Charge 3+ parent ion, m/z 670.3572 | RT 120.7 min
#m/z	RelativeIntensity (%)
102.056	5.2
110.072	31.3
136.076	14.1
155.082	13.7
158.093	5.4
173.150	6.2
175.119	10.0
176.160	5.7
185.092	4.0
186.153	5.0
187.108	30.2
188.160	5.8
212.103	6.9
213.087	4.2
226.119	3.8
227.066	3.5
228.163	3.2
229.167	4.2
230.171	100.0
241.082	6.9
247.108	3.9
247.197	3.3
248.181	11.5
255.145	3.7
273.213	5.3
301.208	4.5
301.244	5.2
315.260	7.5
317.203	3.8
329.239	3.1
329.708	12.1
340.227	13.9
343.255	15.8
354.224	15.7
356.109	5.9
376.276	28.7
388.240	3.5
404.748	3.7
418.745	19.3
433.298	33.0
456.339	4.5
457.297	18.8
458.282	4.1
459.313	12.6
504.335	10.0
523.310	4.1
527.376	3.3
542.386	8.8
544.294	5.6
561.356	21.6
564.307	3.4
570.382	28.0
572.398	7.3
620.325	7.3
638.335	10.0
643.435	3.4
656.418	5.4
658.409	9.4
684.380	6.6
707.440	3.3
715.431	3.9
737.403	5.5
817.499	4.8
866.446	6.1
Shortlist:
1. (+229.16)-ASYSVEEDALGPGAGK(+229.16): high
Modified residues: a TMT 6/10/11-plex tag on the N-terminus and a TMT 6/10/11-plex tag on K16
Formula: C82[13C]8H143N19[15N]2O30
Backbone bonds with an ion: 11 of 15
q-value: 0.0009
Peak identities:
102.056 → imm. E
136.076 → imm. Y
212.103 → internal GPG
226.119 → internal PGA
230.171 → intact tag
273.213 → a1
301.208 → b1
329.708 → y5++
376.276 → y1
388.240 → b2
433.298 → y2
504.335 → y3
523.310 → a3
561.356 → y4
620.325 → b4-H2O
638.335 → b4
658.409 → y5
715.431 → y6
737.403 → b5
866.446 → b6

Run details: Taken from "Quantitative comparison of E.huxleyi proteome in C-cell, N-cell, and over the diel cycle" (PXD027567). The specimen is from Emiliania huxleyi. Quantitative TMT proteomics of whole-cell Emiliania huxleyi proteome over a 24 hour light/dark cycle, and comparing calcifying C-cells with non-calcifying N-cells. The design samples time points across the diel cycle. The digesting enzyme was trypsin. Spectra were acquired by HCD fragmentation; the instrument was Q Exactive HF.